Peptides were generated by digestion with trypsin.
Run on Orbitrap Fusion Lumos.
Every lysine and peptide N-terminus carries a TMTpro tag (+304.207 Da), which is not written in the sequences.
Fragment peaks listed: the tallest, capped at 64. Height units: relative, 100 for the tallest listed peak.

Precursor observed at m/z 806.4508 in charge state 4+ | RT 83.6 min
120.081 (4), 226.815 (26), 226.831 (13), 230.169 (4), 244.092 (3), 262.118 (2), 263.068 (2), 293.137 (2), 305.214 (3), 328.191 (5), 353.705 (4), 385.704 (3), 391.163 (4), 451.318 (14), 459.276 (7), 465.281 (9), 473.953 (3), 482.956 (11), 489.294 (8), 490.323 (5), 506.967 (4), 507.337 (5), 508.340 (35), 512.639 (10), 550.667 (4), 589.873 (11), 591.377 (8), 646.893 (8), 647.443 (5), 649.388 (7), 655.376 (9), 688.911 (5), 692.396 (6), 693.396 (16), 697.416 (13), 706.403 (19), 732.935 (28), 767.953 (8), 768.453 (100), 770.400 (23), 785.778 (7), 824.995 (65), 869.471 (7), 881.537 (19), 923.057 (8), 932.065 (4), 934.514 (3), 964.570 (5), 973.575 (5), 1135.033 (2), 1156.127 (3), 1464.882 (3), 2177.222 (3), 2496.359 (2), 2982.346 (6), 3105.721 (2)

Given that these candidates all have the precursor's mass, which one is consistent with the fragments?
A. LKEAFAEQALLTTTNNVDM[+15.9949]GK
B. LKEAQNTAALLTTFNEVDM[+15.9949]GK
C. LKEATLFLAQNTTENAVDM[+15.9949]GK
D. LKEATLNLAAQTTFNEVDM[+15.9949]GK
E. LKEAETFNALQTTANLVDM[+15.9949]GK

Option B. Ion matches (b and y): 8 for A, 16 for B, 8 for C, 10 for D and 8 for E.

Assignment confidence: 99%
Peak identities: 120.081 Imm-F; 244.092 internal NE; 262.118 internal FN; 263.068 internal DM[+15.9949]; 305.214 tag ion; 328.191 y3++; 353.705 y4-CH4SO++; 385.704 y4++; 391.163 internal FNE; 451.318 y1+; 490.323 b3++; 508.340 y2+; 589.873 b5++; 591.377 y3-CH4SO+; 646.893 b6++; 655.376 y3+; 697.416 b7++; 706.403 y4-CH4SO+; 732.935 b8++; 768.453 b9++; 770.400 y4+; 824.995 b10++; 869.471 y5+; 881.537 b11++; 923.057 b12-H2O++; 932.065 b12++; 934.514 y6-CH4SO+; 973.575 b13-H2O++